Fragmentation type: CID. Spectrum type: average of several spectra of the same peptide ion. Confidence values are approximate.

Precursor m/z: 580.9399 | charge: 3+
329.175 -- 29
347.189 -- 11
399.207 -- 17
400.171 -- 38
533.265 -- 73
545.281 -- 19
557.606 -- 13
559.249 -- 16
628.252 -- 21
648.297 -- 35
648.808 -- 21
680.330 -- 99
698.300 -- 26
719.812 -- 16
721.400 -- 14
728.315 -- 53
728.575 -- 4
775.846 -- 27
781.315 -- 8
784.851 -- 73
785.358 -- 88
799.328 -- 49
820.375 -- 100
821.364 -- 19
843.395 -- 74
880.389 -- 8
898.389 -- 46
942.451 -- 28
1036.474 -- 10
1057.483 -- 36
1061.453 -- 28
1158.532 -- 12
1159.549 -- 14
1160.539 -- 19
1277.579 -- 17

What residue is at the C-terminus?
Lysine (K)

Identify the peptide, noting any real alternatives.
TALC(+57.02)HTDVYFWEAK [0.99]

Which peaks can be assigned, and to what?
347.19: y3; 533.27: y4; 680.33: y5; 843.40: y6; 942.45: y7; 1057.48: y8; 1158.53: y9; 648.30: y10^2; 728.32: y11^2; 784.85: y12^2; 820.38: y13^2; 799.33: b7; 400.17: b7^2; 898.39: b8; 1061.45: b9; 329.18: y3-H2O; 1277.58: y10-H2O; 719.81: y11-NH3^2; 775.85: y12-H2O^2; 781.32: b7-H2O; 880.39: b8-H2O; 648.81: y10^2 iso1; 785.36: y12^2 iso1; 1159.55: y9 iso1; 1160.54: y9 iso2

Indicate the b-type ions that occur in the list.
b7, b8 and b9.

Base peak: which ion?
For m/z 820.375, the assignment is y13^2: the last 13 residues (ALCHTDVYFWEAK), charge 2+.